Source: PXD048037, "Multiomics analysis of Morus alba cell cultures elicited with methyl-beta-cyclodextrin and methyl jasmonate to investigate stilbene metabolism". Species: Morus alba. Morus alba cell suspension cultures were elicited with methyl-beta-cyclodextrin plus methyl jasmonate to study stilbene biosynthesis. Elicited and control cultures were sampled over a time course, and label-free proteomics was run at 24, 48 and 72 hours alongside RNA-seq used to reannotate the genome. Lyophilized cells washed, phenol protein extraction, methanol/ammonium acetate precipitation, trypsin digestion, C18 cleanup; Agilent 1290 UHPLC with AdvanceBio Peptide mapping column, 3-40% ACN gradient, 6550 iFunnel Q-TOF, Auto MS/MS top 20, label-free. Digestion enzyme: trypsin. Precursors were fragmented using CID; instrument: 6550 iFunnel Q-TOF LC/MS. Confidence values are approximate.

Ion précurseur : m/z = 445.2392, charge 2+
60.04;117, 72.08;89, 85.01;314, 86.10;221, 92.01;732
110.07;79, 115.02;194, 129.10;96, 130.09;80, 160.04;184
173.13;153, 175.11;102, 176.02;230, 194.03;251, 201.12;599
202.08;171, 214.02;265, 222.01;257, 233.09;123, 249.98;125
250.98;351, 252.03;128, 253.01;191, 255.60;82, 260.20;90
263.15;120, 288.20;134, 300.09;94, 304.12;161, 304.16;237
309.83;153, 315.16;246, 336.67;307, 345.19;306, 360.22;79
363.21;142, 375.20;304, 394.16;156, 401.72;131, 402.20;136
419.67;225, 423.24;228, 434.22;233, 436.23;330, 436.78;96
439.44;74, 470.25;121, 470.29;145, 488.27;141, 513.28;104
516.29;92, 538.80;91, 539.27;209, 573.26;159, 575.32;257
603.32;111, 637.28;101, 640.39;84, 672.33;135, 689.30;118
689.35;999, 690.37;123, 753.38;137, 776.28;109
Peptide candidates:
- SLNSIAER, very strong
Mods: none | Theoretical neutral mass: 888.4665 Da | Error: -3.0 ppm | Cleavages seen: 6 of 7 | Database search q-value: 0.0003 | Source protein: Delta(3,5)-Delta(2,4)-dienoyl-CoA isomerase (L484_017491, W9QLC1) | Measured neutral mass: 888.464 Da | Stretches of unproven order: E7-R8
Fragment matches: y6 (689.35), b2 (201.12), precursor-H2O 2+ (436.23), y6-NH3 2+ (336.67), y6 2+ (345.19), y3 (375.20), y5 (575.32), b3 (315.16), y2 (304.16), imm. L/I (86.10), a2 (173.13), y4 (488.27), b4 (402.20), y6-NH3 (672.33), y7 2+ (401.72)